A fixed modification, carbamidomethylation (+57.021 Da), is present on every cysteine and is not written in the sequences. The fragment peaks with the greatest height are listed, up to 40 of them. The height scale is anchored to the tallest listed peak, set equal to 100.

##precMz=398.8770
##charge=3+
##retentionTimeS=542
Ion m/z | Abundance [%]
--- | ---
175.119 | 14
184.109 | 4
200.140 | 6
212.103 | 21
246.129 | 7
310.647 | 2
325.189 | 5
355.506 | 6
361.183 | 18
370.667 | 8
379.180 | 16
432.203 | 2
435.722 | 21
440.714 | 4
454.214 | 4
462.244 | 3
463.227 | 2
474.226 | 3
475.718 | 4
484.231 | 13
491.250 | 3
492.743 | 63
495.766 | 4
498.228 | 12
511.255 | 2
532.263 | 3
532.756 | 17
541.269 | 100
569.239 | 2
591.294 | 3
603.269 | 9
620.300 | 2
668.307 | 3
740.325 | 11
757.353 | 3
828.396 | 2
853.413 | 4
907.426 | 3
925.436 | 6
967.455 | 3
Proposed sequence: IPNIHECRR
Chance of being right: 0.99
Chemical formula: C49H83N19O14S; Theoretical neutral mass: 1193.6088 Da; Bond coverage: 7 of 8; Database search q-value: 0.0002; Precursor neutral mass: 1193.609 Da; Order taken from the database: C7-R8
Peak annotations: {"541.269": "y8^2+", "492.743": "y7^2+", "435.722": "y6^2+", "212.103": "internal-PN", "361.183": "y8^3+", "532.756": "y8-NH3^2+", "379.180": "y5^2+", "175.119": "y1", "484.231": "y7-NH3^2+", "740.325": "y5-NH3", "603.269": "y4-NH3", "370.667": "y5-NH3^2+", "246.129": "y3^2+", "325.189": "b3", "853.413": "y6-NH3", "184.109": "internal-PN-CO", "491.250": "y3", "474.226": "y3-NH3", "462.244": "internal-PNIH", "757.353": "y5", "967.455": "y7-NH3", "532.263": "y8-H2O^2+", "310.647": "y4^2+"}

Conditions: The sample was taken from Mustela nigripes. Conditions of this sample: material: semen (pooled by diet group); method: C18 nanoLC 60 min, Orbitrap Exploris 480, data-dependent acquisition. Digestion: trypsin.